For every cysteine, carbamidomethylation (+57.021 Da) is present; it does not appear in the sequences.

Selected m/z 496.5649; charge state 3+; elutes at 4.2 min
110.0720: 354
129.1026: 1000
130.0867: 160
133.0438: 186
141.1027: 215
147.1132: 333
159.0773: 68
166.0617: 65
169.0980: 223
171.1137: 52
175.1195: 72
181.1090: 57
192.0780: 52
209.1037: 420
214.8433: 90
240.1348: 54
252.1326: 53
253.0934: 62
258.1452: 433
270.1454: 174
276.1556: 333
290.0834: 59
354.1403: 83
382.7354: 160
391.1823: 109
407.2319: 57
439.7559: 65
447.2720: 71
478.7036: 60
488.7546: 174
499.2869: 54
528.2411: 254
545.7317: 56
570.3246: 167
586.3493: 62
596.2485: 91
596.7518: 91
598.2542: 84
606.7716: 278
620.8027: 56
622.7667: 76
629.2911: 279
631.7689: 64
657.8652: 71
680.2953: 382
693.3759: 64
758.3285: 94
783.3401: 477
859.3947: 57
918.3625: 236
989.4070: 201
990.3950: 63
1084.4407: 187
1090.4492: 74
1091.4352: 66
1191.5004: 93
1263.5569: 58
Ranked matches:
- KPATTACETHDEK, 0.99
Monoisotopic mass: 1486.6722 Da | Error: +0.4 ppm | Bond coverage: 12 of 12 | Measured neutral mass: 1486.673 Da | Termini: one end was not made by the enzyme | Order not fixed by the main ion series: none
Peak identities:
147.11,y1 +K
276.16,y2 +E
391.18,y3 +D
528.24,y4 +H
629.29,y5 +T
758.33,y6 +E
918.36,y7 +C
989.41,y8 +A
1090.45,y9 +T
545.73,y9++
1191.50,y10 +T
596.25,y10++
631.77,y11++ +A
680.30,y12++ +P
499.29,b5
570.32,b6 +A
859.39,b8 +CE
606.77,b11++ +THD
129.10,y1-H2O
130.09,y1-NH3
258.15,y2-H2O
622.77,y11-H2O++
598.25,b11-NH3++
141.10,PA-CO internal
169.10,PA internal
252.13,PAT-H2O internal
253.09,HD internal
270.15,PAT internal
354.14,THD internal
110.07,imm(H)
133.04,imm(C(cam))
596.75,y10++ M+1

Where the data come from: Sample source (organism): Nasonia vitripennis. Enzyme: trypsin. The data come from Q Exactive HF.